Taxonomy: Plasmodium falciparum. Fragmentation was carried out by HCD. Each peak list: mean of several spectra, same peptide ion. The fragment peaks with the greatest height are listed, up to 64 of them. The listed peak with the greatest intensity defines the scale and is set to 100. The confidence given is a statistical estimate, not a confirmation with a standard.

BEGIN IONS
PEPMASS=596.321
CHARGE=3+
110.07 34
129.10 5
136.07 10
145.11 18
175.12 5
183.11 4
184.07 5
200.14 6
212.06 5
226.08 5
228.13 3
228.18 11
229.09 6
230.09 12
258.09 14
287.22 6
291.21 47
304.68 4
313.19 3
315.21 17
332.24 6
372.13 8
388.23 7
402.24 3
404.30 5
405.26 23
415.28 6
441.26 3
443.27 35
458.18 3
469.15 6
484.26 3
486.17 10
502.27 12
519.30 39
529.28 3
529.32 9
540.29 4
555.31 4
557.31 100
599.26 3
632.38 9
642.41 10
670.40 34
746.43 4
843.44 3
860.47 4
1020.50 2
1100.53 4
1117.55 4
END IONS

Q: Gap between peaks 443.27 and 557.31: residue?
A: The step is 114.04; asparagine (N) has residue mass 114.04 and matches it.

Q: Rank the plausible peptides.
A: [iTRAQ4plex]-GLQNIPC[Carbamidomethyl]NNINNK[iTRAQ4plex] (99%)

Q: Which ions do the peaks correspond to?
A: 145.11 is whole tag; 200.14 is internal NI-CO; 228.13 is internal NI; 229.09 is internal NN; 230.09 is internal PC[Carbamidomethyl]-CO; 258.09 is internal PC[Carbamidomethyl]; 287.22 is a2; 291.21 is y1; 315.21 is b2; 372.13 is internal PC[Carbamidomethyl]N; 388.23 is y2-NH3; 405.26 is y2; 415.28 is a3; 443.27 is b3; 486.17 is internal PC[Carbamidomethyl]NN; 502.27 is y3-NH3; 519.30 is y3; 529.28 is y12^3; 529.32 is a4; 540.29 is b4-NH3; 557.31 is b4; 599.26 is internal PC[Carbamidomethyl]NNI; 632.38 is y4; 642.41 is a5; 670.40 is b5; 746.43 is y5; 843.44 is y6-NH3; 860.47 is y6; 1020.50 is y7; 1100.53 is y8-NH3; 1117.55 is y8